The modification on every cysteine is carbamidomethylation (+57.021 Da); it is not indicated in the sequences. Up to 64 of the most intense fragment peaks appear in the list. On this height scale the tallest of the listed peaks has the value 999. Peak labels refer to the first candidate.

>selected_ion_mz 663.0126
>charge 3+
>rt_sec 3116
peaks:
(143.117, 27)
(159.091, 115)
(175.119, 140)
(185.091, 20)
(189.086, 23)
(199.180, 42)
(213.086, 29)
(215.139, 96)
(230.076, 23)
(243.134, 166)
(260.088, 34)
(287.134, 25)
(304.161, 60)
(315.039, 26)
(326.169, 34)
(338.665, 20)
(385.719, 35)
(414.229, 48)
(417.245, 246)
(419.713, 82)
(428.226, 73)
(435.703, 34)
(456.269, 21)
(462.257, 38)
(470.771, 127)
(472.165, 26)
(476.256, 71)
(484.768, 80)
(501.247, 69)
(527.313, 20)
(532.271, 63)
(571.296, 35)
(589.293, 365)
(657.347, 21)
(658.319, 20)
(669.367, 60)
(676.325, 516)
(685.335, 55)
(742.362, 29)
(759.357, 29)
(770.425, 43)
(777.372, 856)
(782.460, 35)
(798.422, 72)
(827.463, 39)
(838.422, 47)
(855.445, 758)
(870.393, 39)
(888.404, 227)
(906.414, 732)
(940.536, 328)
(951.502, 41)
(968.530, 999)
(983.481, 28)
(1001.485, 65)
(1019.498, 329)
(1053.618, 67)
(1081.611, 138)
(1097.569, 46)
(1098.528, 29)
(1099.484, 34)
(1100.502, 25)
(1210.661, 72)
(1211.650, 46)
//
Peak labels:
  968.530 b8
  777.372 y7
  855.445 b7
  906.414 y8
  676.325 y6
  589.293 y5
  1019.498 y9
  940.536 a8
  417.245 y3
  888.404 y8-H2O
  243.134 int(IE)
  175.119 y1
  1081.611 b9
  159.091 imm. W
  215.139 int(IE-CO)
  419.713 b7-NH3++
  484.768 b8++
  428.226 b7++
  798.422 b6
  1210.661 b10
  476.256 b8-NH3++
  501.247 y9-H2O++
  1053.618 a9
  1001.485 y9-H2O
  532.271 y4
  304.161 y2
  685.335 b5
  838.422 b7-NH3
  770.425 a6
  951.502 b8-NH3
  571.296 b4
  260.088 int(SGD)
  759.357 y7-H2O
  287.134 y2-NH3
  189.086 int(TS)
  230.076 int(DN)
  657.347 a5
  456.269 b3
  338.665 y6++
  658.319 y6-H2O
Putative peptide: WLRDNLGIIETSGDIER
Estimated probability: 0.99
Elemental formula: C86H139N25O29
Calculated mass: 1986.0171 Da
Precursor error: -0.5 ppm
Matched intensity: 89%
Protein: Glycerol kinase 2 (GK2, Q14410)
Organism: Homo sapiens
Observed mass: 1986.016 Da
Residues whose order the peaks leave open: W1-R3

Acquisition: The sample material stems from Homo sapiens. Proteolysis was carried out with trypsin. Fragmented using HCD.